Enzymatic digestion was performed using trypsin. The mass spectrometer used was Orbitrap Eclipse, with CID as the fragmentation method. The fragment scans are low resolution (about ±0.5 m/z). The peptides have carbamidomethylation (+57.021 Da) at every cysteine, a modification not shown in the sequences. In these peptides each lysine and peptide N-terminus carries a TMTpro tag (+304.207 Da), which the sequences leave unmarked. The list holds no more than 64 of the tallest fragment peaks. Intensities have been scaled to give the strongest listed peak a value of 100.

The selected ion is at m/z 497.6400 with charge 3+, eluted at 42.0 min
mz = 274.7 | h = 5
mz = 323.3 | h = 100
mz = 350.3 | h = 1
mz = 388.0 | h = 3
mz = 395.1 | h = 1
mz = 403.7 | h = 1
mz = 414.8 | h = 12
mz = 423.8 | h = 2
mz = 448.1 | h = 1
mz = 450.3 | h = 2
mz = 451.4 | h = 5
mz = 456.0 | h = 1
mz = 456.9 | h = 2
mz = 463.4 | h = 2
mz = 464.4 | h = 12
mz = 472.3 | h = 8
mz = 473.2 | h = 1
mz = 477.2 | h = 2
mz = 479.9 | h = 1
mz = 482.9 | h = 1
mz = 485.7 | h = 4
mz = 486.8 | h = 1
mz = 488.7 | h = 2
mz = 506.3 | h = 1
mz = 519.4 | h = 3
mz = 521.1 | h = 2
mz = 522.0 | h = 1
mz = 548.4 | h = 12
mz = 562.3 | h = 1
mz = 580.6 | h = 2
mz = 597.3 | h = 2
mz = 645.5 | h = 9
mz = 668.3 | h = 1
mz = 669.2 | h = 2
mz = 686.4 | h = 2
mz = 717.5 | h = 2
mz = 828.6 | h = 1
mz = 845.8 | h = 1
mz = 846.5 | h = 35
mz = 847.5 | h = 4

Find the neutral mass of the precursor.
First m/z − 1.00728, then × 3: 1489.898 Da.

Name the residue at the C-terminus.
Lysine, symbol K.

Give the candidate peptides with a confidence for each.
ITPTEPPK (secure, 99%)

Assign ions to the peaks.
{"y2²⁺": 274.7, "y3²⁺": 323.3, "y4²⁺": 388.0, "b5-H2O²⁺": 414.8, "y1": 451.4, "b6-H2O²⁺": 463.4, "b6²⁺": 472.3, "b2": 519.4, "y2": 548.4, "y3": 645.5, "b4": 717.5, "b5": 846.5, "b5 M+1": 847.5}

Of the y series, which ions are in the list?
y1, y2, y3 and y4.

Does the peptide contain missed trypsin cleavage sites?
None were missed.

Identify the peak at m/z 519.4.
The ion observed at m/z 519.4 is b2. It represents the first 2 residues (IT), charge 1+.